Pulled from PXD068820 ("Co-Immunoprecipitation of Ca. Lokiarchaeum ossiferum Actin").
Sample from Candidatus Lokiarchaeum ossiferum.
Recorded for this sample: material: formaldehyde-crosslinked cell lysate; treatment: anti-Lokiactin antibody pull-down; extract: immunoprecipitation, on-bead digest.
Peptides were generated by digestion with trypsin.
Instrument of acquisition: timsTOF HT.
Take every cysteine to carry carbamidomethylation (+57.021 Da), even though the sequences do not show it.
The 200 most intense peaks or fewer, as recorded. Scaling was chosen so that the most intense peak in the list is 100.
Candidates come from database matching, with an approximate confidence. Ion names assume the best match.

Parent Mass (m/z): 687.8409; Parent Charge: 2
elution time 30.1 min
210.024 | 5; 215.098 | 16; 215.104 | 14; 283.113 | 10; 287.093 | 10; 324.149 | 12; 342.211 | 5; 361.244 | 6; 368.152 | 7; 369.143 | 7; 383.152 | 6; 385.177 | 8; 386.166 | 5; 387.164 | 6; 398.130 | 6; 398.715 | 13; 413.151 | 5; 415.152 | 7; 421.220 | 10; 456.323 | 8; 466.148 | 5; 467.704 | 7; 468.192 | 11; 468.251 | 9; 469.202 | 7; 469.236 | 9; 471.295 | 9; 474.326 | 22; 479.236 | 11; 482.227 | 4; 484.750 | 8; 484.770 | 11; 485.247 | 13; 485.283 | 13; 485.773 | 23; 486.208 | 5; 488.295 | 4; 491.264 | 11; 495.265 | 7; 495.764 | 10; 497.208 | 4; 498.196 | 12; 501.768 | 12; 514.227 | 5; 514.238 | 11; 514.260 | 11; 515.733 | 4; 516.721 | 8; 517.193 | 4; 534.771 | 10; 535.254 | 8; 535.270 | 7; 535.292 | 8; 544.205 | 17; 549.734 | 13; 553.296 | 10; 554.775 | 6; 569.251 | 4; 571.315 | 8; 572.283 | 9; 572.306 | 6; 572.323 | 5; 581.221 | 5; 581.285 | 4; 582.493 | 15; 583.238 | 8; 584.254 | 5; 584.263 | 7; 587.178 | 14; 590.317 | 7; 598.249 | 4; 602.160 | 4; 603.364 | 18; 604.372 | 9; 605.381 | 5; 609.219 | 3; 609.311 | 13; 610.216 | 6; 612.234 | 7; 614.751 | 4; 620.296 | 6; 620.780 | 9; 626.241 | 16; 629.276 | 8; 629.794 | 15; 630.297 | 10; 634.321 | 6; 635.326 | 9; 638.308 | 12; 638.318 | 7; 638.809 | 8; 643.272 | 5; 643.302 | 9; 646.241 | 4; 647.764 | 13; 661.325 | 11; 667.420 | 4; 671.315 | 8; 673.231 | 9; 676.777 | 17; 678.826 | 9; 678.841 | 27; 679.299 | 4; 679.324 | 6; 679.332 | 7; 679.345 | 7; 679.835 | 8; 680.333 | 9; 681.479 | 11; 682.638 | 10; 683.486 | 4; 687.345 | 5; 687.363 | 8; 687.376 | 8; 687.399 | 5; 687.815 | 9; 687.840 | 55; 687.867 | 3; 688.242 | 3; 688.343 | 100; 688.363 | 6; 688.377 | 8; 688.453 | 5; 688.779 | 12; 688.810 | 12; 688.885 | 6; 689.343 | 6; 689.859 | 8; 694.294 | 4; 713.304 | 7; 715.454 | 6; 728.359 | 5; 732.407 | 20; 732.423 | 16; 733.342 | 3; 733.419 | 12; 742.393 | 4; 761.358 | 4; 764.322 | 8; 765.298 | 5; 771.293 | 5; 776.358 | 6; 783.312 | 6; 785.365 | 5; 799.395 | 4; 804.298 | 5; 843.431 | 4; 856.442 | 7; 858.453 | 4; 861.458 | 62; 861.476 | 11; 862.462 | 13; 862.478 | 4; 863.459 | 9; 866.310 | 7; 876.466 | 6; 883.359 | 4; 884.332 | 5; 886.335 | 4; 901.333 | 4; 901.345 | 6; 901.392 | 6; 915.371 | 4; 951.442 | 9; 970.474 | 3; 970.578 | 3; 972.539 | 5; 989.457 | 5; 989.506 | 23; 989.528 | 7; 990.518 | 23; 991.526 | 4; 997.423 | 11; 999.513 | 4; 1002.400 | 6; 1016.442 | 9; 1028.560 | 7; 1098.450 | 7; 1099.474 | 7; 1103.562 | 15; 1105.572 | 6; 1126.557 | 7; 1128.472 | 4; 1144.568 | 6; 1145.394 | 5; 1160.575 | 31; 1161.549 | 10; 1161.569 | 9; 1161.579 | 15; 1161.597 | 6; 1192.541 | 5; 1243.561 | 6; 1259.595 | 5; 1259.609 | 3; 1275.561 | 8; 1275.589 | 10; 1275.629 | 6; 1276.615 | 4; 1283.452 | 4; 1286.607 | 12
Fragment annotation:
361.244 y3
474.326 y4
603.364 y5
732.407 y6
861.458 y7
989.506 y8
495.265 y8^2+
1103.562 y9
1160.575 y10
1275.589 y11
638.308 y11^2+
215.104 b2
386.166 b4
514.227 b5
643.272 b6
901.345 b8
456.323 y4-H2O
843.431 y7-H2O
572.283 y10-NH3^2+
629.794 y11-NH3^2+
368.152 b4-H2O
369.143 b4-NH3
626.241 b6-NH3
884.332 b8-NH3
997.423 b9-NH3
1098.450 b10-NH3
678.841 prec-H2O^2+
687.840 prec^2+
604.372 y5 13C
630.297 y11-NH3^2+ 13C
638.809 y11^2+ 13C
862.462 y7 13C
863.459 y7 13C2
990.518 y8 13C
991.526 y8 13C2
1161.569 y10 13C
1161.579 y10 13C
Proposed peptide: VDGNQEEEITLK
Conf.: 99%
PTMs: none
Formula: C57H95N15O24
Mass error: -0.1 ppm
Cleavages seen: 9 of 11
Protein: beta-galactosidase (NEF87_002912, A0ABY6HW91)
Location: 281-292
Measured neutral mass: 1373.667 Da